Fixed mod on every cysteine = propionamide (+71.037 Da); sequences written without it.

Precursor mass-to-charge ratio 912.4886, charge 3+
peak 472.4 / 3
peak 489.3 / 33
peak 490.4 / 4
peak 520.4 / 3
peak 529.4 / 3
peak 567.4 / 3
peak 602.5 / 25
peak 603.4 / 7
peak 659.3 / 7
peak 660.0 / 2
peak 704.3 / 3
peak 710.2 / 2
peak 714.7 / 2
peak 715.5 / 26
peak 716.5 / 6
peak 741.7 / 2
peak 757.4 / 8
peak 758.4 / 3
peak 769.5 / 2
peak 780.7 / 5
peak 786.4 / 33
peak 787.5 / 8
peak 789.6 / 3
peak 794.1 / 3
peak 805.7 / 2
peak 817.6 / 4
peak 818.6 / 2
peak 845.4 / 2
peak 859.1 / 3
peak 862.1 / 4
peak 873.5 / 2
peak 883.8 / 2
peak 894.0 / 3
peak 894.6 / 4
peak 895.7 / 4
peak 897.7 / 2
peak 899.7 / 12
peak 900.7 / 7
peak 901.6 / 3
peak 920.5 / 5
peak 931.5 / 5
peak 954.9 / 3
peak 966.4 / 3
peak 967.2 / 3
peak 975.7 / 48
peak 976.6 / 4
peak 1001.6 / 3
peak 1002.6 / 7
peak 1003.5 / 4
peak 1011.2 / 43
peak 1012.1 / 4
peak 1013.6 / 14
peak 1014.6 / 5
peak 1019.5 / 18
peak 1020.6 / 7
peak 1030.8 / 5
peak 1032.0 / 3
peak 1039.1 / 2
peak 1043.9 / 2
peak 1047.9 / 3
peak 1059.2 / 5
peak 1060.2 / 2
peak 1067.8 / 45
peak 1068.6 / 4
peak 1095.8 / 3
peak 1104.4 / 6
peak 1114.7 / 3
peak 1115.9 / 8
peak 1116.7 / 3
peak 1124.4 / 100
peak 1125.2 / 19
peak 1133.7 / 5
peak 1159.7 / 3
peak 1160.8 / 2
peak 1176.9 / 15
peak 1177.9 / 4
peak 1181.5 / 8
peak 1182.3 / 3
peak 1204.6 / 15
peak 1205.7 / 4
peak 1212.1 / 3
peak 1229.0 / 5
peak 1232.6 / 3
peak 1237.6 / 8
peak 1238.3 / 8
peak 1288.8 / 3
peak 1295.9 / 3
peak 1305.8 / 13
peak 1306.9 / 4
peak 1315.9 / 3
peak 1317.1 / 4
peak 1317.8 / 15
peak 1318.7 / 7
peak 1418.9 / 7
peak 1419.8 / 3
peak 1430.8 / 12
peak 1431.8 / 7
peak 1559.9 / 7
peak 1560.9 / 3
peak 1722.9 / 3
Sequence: LAQSELDYVNALIEYNIALINLDK, confident
PTMs: none; Molecular formula: C124H199N29O40; Calculated monoisotopic mass: 2734.4429 Da; Precursor mass error: +0.4 ppm; Matched intensity: 73%; Backbone bonds with an ion: 16 of 23; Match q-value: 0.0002; Stretches of unproven order: L1-E5, L6-D7, L22-K24
Fragment assignments: 1124.4: b20++, 975.7: b17++, 1067.8: b19++, 1011.2: b18++, 489.3: y4+, 786.4: y7+, 715.5: y6+, 602.5: y5+, 1019.5: b9+, 1176.9: y10+, 1204.6: b11+, 1317.8: b12+, 1013.6: y9+, 1305.8: y11+, 899.7: y8+, 1430.8: b13+, 1181.5: b21++, 757.4: b7+, 787.5: y7+ isotope, 1020.6: b9+ isotope, 1318.7: b12+ isotope, 1559.9: b14+, 1431.8: b13+ isotope, 1418.9: y12+, 900.7: y8+ isotope, 603.4: y5+ isotope, 716.5: y6+ isotope, 1104.4: y19++, 1014.6: y9+ isotope, 1133.7: b10+, 920.5: b8+, 1306.9: y11+ isotope, 1205.7: b11+ isotope, 1177.9: y10+ isotope, 490.4: y4+ isotope, 1419.8: y12+ isotope, 529.4: b5+, 1722.9: b15+, 859.1: y15++, 1560.9: b14+ isotope, 758.4: b7+ isotope, 769.5: y7-NH3+

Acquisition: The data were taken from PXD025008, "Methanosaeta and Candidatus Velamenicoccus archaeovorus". The sample: run type: fraction series; organism: Methanosaeta and Candidatus Velamenicoccus archaeovorus (enrichment culture); material: cells; medium: methanogenic medium with limonene as carbon source; extract: 10 000 S pellet (10kS cells); fraction: gel slice 04. The proteins were cleaved with trypsin. Instrument: LTQ Orbitrap Velos; fragmentation: CID. Fragment masses are of low resolution, good to about 0.5 m/z.